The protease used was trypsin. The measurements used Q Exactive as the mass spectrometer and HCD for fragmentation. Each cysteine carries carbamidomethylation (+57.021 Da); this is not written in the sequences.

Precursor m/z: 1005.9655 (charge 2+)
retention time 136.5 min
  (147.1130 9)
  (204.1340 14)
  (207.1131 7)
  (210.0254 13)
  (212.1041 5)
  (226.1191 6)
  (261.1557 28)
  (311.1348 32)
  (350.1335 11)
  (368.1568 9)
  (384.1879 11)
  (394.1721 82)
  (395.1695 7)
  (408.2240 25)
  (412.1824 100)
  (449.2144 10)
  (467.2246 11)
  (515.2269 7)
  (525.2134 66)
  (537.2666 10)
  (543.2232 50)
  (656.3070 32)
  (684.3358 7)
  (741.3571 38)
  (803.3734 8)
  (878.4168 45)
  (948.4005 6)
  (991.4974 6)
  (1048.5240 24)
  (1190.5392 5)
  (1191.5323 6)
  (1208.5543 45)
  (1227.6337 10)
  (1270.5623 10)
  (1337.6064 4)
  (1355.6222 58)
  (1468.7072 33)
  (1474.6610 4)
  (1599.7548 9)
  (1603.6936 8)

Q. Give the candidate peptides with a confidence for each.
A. (-17.03)-QAQTMLFCGIHGFEFGGK, secure

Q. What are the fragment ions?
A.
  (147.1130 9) y1
  (204.1340 14) y2
  (207.1131 7) ?
  (210.0254 13) ?
  (212.1041 5) ?
  (226.1191 6) ?
  (261.1557 28) y3
  (311.1348 32) b3
  (350.1335 11) ?
  (368.1568 9) ?
  (384.1879 11) a4
  (394.1721 82) b4-H2O
  (395.1695 7) ?
  (408.2240 25) y4
  (412.1824 100) b4
  (449.2144 10) ?
  (467.2246 11) ?
  (515.2269 7) a5
  (525.2134 66) b5-H2O
  (537.2666 10) y5
  (543.2232 50) b5
  (656.3070 32) b6
  (684.3358 7) y6
  (741.3571 38) y7
  (803.3734 8) b7
  (878.4168 45) y8
  (948.4005 6) ?
  (991.4974 6) y9
  (1048.5240 24) y10
  (1190.5392 5) y11-H2O
  (1191.5323 6) y11-NH3
  (1208.5543 45) y11
  (1227.6337 10) ?
  (1270.5623 10) b11
  (1337.6064 4) y12-H2O
  (1355.6222 58) y12
  (1468.7072 33) y13
  (1474.6610 4) b13
  (1599.7548 9) y14
  (1603.6936 8) b14